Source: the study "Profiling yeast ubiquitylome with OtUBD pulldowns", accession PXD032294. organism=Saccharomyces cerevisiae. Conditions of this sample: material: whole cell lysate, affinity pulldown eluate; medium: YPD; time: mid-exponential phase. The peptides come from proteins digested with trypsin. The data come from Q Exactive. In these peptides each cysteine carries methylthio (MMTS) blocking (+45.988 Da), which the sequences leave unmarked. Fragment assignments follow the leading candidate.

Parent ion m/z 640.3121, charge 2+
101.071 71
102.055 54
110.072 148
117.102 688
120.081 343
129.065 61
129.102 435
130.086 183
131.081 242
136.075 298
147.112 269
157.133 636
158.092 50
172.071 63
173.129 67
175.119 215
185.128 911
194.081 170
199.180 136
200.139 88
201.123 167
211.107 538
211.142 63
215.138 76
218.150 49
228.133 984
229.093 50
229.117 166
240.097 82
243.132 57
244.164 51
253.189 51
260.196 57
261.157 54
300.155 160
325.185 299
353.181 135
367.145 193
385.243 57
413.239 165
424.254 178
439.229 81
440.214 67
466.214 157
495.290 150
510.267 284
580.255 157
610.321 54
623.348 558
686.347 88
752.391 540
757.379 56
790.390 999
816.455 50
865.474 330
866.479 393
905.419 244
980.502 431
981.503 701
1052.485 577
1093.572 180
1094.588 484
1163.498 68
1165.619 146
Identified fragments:
Q immonium 101.071
F immonium 120.081
y1-H2O 129.102
y1-NH3 130.086
y1 147.112
a2 200.139
b2-NH3 211.107
b2 228.133
int PLN 325.185
y3 367.145
int PLNV 424.254
int DPLN 440.214
y4 466.214
int PLNVA 495.290
y5 580.255
y7 790.390
y8 905.419
y9 1052.485
Putative IDs:
- VQFDPLNVACK (confidence 0.95)
Mods: only the fixed ones
Elemental formula: C56H90N14O16S2
Explained intensity: 38%
Protein: Phosphate system positive regulatory protein PHO81 (PHO81, P17442)
Residues: 506-516
Order not shown by the fragments: V1-Q2, P5-L6, A9-C10
Apparently also in the isolation window: LALDLEIATYR, 2+, precursor 639.36. Ions: y1 175.119, b2 185.128, b4 413.239, y3 439.229, y4 510.267, y5 623.348, y6 752.391, y7 865.474, y8 980.502